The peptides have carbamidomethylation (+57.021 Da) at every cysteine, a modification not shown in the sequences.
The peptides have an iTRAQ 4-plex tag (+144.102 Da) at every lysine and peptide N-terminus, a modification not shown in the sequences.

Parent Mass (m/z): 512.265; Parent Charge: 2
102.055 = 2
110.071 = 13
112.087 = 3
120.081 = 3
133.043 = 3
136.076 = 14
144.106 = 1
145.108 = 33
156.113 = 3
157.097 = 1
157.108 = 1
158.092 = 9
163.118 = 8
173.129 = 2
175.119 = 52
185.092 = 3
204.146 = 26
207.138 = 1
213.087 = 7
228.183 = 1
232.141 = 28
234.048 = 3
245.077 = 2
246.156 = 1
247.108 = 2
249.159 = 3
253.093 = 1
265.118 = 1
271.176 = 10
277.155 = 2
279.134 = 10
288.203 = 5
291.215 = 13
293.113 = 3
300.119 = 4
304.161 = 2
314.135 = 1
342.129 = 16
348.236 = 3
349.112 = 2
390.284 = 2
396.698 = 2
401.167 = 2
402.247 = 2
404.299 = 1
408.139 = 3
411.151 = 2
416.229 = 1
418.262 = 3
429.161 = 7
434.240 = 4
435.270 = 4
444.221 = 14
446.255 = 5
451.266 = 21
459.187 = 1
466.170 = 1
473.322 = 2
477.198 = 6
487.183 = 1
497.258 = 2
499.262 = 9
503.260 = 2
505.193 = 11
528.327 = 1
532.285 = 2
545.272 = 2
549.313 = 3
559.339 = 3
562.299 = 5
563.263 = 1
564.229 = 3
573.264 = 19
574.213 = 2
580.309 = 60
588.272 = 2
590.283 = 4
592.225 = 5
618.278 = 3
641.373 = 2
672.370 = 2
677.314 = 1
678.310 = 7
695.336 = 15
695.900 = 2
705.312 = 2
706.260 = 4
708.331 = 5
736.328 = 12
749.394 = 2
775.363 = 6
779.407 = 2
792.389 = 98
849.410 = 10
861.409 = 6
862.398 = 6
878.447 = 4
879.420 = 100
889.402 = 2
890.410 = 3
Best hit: SPDEYLR (secure, 99%)
Calculated mass: 1022.5155 Da | Backbone bonds with an ion: 6 of 6 | Order not shown by the fragments: none
Fragment ions:
| m/z | ion |
|---|---|
| 175.12 | y1 |
| 288.20 | y2 |
| 451.27 | y3 |
| 580.31 | y4 |
| 695.34 | y5 |
| 792.39 | y6 |
| 396.70 | y6^2 |
| 232.14 | b1 |
| 444.22 | b3 |
| 573.26 | b4 |
| 736.33 | b5 |
| 849.41 | b6 |
| 157.11 | y1-H2O |
| 158.09 | y1-NH3 |
| 271.18 | y2-NH3 |
| 434.24 | y3-NH3 |
| 562.30 | y4-H2O |
| 678.31 | y5-NH3 |
| 775.36 | y6-NH3 |
| 204.15 | a1 |
| 416.23 | a3 |
| 545.27 | a4 |
| 708.33 | a5 |
| 503.26 | prec-H2O^2 |
| 185.09 | internal-PD-CO |
| 213.09 | internal-PD |
| 245.08 | internal-DE |
| 249.16 | internal-YL-CO |
| 265.12 | internal-EY-CO |
| 277.16 | internal-YL |
| 293.11 | internal-EY |
| 342.13 | internal-PDE |
| 408.14 | internal-DEY |
| 505.19 | internal-PDEY |
| 618.28 | internal-PDEYL |
| 102.06 | imm. E |
| 112.09 | imm. R-NH3 |
| 136.08 | imm. Y |
| 145.11 | whole tag |

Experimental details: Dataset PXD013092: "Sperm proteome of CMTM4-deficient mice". The sample material stems from Mus musculus. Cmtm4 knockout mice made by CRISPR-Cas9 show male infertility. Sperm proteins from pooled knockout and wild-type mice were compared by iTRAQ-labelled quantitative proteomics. Sample conditions: material: sperm; itraq mix: Cmtm4 knockout and wild type. Digest: trypsin. Spectrometer: Q Exactive.